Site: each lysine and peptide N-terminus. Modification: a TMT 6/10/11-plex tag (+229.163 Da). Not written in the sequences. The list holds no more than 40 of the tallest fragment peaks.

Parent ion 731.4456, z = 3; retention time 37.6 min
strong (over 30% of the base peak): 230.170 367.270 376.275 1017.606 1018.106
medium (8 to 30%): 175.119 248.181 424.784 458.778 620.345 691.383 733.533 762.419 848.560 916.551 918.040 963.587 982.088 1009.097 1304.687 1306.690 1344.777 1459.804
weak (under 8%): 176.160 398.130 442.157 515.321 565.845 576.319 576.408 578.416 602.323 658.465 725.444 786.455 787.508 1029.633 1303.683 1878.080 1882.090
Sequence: AKEEITVDDKK
Certainty: near certain
Modified residues: only the fixed ones; Formula: C86[13C]16H174N18[15N]4O29; Precursor error: -3.9 ppm; Matched intensity: 48%; Backbone bonds with an ion: 9 of 10; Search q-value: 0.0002; Stretches of unproven order: A1-K2
Annotation:
tag ion	230.170
y2²⁺	367.270
y1	376.275
y3²⁺	424.784
b4²⁺	458.778
b5²⁺	515.321
b6²⁺	565.845
b2	658.465
precursor-H2O³⁺	725.444
y2	733.533
b3	787.508
y3	848.560
b4	916.551
y4	963.587
b5	1029.633
b8	1344.777
b9	1459.804

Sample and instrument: Sampled organism(s): Drosophila melanogaster. Conditions of this sample: run type: fraction series; strain: w1118; material: thorax (skeletal muscle), male; mixed conditions: age 1 week and 8 weeks; fraction: 14. Digestion: trypsin. Which instrument and fragmentation? Orbitrap Fusion and HCD.